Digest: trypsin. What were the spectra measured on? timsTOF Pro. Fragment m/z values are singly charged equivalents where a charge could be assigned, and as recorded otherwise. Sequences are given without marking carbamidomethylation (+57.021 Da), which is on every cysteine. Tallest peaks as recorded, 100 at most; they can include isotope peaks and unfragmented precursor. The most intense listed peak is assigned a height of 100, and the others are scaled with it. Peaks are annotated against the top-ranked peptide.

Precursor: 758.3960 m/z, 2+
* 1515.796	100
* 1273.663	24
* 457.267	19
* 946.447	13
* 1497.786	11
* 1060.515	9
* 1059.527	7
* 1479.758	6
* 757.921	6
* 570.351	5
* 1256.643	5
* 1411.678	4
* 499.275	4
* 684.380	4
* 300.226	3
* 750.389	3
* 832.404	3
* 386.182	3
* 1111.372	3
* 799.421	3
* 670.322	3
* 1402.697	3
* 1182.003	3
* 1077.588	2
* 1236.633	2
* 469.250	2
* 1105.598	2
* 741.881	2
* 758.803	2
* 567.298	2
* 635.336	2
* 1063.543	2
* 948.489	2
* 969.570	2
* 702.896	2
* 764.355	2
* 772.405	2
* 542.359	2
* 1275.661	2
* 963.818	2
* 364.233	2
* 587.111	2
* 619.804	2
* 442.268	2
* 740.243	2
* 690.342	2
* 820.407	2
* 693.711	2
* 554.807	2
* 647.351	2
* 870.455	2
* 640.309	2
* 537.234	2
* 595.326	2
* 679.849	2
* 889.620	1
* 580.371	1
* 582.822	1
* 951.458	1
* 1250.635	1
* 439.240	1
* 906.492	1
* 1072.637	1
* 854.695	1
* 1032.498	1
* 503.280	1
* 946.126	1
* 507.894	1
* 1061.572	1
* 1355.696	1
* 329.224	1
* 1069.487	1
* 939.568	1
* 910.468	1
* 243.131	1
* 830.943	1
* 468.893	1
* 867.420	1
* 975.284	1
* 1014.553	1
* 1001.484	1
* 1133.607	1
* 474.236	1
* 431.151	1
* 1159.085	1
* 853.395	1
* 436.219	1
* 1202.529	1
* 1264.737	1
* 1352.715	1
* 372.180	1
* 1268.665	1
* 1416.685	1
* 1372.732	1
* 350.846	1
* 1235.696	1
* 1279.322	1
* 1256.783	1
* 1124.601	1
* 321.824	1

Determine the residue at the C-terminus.
The residue is methionine (M).

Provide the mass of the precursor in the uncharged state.
(m/z − 1.00728) × 2 = 1514.777 Da.

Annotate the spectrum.
386.182  y3
499.275  y4
832.404  y7
946.447  y8
1059.527  y9
1273.663  y10
1402.697  y11
243.131  b2
457.267  b3
570.351  b4
684.380  b5
799.421  b6
870.455  b7
1256.643  y10-NH3
1250.635  b10-NH3
542.359  a4
1515.796  precursor
442.268  internal K(+86.04)IN

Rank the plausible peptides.
LEK(+86.04)INDAFLHVM, probability 0.90